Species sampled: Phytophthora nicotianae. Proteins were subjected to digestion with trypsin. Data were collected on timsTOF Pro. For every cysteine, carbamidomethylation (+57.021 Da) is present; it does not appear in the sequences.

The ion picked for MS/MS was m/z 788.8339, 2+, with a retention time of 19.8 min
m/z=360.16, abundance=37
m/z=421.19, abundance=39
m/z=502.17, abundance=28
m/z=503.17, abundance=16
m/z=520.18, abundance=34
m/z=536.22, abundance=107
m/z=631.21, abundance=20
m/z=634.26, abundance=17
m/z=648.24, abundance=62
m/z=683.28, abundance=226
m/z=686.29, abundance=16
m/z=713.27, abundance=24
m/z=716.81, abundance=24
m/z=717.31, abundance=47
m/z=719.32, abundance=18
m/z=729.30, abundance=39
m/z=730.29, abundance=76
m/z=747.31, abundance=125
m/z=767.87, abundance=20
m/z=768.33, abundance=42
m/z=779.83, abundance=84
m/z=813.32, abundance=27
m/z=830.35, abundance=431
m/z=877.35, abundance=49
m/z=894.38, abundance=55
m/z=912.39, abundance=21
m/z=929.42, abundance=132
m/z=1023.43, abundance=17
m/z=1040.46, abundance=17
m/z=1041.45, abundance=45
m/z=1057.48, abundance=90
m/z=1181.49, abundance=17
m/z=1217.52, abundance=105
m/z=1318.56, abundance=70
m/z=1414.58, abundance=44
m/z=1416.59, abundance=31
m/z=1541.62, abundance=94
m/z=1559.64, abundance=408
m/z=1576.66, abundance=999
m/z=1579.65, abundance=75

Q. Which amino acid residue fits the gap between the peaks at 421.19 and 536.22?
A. The distance between the peaks is 115.03, which fits the residue mass of aspartate (D), 115.03.

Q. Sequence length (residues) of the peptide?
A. Number of residues: 13.

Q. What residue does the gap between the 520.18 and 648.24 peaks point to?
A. Spacing 128.06 -> glutamine (Q), residue mass 128.06.

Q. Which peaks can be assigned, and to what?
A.
mz,ion
360.16,b4
421.19,y3
502.17,b5-H2O
520.18,b5
536.22,y4
631.21,b6-NH3
648.24,b6
683.28,y5
716.81,y11++
719.32,a7
729.30,b7-H2O
730.29,b7-NH3
747.31,b7
779.83,precursor-H2O++
813.32,y6-NH3
830.35,y6
877.35,b8-NH3
894.38,b8
912.39,y7-NH3
929.42,y7
1023.43,b9-H2O
1040.46,y8-NH3
1041.45,b9
1057.48,y8
1217.52,y9
1318.56,y10
1414.58,y11-H2O
1576.66,precursor

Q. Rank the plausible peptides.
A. GSNTCQVFFDNCK
How sure: almost certain, 99%
Runners-up: none in contention